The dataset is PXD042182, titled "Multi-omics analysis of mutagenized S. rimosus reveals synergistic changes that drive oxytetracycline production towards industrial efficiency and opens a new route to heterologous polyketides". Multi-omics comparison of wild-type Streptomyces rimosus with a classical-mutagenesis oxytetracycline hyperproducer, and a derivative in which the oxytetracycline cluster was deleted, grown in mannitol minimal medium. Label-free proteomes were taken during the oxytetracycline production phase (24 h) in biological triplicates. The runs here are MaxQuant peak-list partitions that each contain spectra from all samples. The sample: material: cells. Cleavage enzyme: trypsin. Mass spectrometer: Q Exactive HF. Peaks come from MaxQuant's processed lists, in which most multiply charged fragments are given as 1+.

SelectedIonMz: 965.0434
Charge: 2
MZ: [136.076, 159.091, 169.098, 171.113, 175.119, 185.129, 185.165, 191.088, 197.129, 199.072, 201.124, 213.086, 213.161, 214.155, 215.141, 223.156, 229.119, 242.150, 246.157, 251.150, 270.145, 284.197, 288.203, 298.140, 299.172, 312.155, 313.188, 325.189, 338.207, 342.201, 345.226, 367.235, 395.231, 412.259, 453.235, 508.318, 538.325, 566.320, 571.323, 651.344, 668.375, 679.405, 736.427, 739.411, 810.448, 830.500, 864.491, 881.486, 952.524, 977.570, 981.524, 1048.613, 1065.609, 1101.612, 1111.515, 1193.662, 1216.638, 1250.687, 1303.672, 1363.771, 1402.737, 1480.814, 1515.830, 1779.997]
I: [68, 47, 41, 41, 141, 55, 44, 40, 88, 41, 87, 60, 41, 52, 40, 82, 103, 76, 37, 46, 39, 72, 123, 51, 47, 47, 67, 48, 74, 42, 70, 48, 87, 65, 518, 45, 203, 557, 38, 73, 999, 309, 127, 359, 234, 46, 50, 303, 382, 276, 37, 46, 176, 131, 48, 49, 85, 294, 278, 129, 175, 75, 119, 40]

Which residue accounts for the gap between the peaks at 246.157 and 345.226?
The distance between the peaks is 99.069, which fits the residue mass of valine (V), 99.068.

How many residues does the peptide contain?
Residues: 19.

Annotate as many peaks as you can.
169.098 int(AP); 171.113 int(LG); 175.119 y1+; 185.129 int(LA); 197.129 a2+; 201.124 int(ID-CO); 214.155 int(QL-CO); 229.119 int(ID); 242.150 int(QL); 246.157 y2+; 284.197 int(ILG); 299.172 int(LGQ); 313.188 int(QLA); 338.207 b3+; 342.201 int(LID); 345.226 y3+; 412.259 int(ILGQ); 453.235 b4+; 538.325 a5+; 566.320 b5+; 571.323 y5+; 651.344 y6-NH3+; 668.375 y6+; 679.405 b6+; 736.427 b7+; 739.411 y7+; 810.448 y8+; 864.491 b8+; 881.486 y9+; 952.524 y10+; 977.570 b9+; 1048.613 b10+; 1065.609 y11+; 1193.662 y12+; 1250.687 y13+; 1363.771 y14+

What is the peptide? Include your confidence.
[-17.0265]-QLIDILGQLAAAAPPEVAR
Reliability: 99%
Alternatives: -